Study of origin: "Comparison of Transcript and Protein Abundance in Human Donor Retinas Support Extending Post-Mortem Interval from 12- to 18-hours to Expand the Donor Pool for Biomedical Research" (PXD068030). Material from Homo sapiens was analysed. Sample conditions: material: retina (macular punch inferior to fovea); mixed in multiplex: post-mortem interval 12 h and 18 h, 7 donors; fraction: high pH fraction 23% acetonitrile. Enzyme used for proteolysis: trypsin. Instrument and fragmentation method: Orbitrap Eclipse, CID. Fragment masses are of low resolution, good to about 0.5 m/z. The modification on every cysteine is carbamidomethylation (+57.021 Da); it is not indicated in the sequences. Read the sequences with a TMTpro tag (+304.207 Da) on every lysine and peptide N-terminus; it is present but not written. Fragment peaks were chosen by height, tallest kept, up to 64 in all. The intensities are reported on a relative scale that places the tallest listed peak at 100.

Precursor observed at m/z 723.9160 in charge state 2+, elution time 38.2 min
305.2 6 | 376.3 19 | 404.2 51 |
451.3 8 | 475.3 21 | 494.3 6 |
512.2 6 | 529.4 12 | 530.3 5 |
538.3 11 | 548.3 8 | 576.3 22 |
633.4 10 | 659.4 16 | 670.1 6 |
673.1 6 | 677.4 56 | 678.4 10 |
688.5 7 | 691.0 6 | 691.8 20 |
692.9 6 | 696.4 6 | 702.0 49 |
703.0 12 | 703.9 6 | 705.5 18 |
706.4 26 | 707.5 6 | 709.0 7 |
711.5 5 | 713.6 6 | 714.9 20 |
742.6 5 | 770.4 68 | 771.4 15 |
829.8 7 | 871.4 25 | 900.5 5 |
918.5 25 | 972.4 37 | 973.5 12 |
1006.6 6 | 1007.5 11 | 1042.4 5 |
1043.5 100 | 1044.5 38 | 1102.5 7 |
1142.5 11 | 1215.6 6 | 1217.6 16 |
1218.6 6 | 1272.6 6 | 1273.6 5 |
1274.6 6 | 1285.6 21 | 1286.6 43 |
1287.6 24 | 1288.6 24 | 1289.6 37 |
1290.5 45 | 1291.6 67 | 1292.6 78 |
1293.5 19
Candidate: VATTPGSPSLGR
Match confidence: secure, 99%
Mods: only the fixed ones
Calculated monoisotopic mass: 1445.8163 Da
Share of listed intensity explained: 47%
Neutral mass: 1445.817 Da
Peak assignments: 529.4: y5; 770.4: y8 +PGS; 871.4: y9 +T; 972.4: y10 +T; 1043.5: y11 +A; 404.2: b1 +V; 475.3: b2 +A; 576.3: b3 +T; 677.4: b4 +T; 918.5: b7 +PGS; 1102.5: b9 +PS; 1215.6: b10 +L; 1272.6: b11 +G; 512.2: y5-NH3; 659.4: b4-H2O; 900.5: b7-H2O; 376.3: a1; 548.3: a3; 714.9: prec-H2O++; 530.3: y5 13C; 678.4: b4 13C; 771.4: y8 13C; 973.5: y10 13C; 1044.5: y11 13C; 1273.6: b11 13C